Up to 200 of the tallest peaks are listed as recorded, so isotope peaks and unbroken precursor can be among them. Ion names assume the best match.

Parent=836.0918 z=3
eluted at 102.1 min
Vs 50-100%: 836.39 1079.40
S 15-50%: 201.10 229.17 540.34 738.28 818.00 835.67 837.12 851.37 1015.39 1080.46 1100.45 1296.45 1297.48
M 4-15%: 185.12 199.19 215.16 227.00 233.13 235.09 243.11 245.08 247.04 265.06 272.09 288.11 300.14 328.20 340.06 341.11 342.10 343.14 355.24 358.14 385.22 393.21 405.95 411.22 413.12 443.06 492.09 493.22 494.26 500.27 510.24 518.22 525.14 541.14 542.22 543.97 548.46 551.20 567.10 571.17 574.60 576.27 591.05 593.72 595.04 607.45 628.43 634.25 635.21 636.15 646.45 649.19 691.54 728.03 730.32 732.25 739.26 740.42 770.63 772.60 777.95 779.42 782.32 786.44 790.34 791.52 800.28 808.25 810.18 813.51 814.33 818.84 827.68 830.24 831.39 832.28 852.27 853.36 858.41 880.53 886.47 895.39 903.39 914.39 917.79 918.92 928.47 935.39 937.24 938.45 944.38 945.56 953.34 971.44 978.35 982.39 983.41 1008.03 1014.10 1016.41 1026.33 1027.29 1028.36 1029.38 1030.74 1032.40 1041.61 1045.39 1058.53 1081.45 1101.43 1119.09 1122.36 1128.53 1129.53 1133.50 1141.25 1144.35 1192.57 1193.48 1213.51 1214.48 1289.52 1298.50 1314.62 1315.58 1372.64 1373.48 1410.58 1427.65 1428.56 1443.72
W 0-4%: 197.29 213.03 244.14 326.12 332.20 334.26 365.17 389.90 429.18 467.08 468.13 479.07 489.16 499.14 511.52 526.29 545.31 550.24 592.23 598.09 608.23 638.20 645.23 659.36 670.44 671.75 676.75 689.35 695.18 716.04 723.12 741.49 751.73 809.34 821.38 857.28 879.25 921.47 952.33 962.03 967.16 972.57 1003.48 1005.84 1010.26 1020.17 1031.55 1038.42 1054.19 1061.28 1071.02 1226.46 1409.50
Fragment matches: y9 1079.40 | y9 isotope 1080.46 | y6 738.28 | y7 851.37 | b9 1100.45 | y9++ 540.34 | y7 isotope 852.27 | b12 1427.65 | b10 1213.51 | y8 982.39 | b11 1314.62 | y5 635.21 | y2 272.09 | b9++ 551.20 | b10 isotope 1214.48 | b2 265.06 | y6 isotope 739.26 | b11 isotope 1315.58 | b8 971.44 | y3 385.22 | b7 858.41 | y10 1192.57 | b9 isotope 1101.43 | b12 isotope 1428.56 | y5 isotope 636.15 | y8 isotope 983.41 | b4 525.14 | b8 isotope 972.57
Peptide: YTEMPHVIEITLPMLCSYLPR
Match probability: 0.99
Elemental formula: C114H180N26O31S3
Calculated mass: 2505.2470 Da
Error: +2.6 ppm
Backbone bonds with an ion: 14 of 20
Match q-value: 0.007
Protein match: Ryanodine receptor 1 (RYR1, P21817)
Position in protein: 3263-3283
Residues the ladder does not order: Y1-T2, E3-M4, P5-V7, S17-Y18, P20-R21

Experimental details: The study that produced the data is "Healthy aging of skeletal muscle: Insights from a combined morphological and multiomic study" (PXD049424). Sample species: Homo sapiens. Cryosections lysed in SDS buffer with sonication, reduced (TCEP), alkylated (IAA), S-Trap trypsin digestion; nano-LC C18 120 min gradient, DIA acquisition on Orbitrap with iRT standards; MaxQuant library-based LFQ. Conditions of this sample: material: skeletal muscle biopsy; clinical group: healthy (no neuromuscular disorder); extract: whole tissue protein lysate, tryptic digest. Proteins were proteolysed with trypsin. Recorded with HCD fragmentation (instrument: Orbitrap Fusion Lumos). The fragment scans are low resolution (about ±0.5 m/z).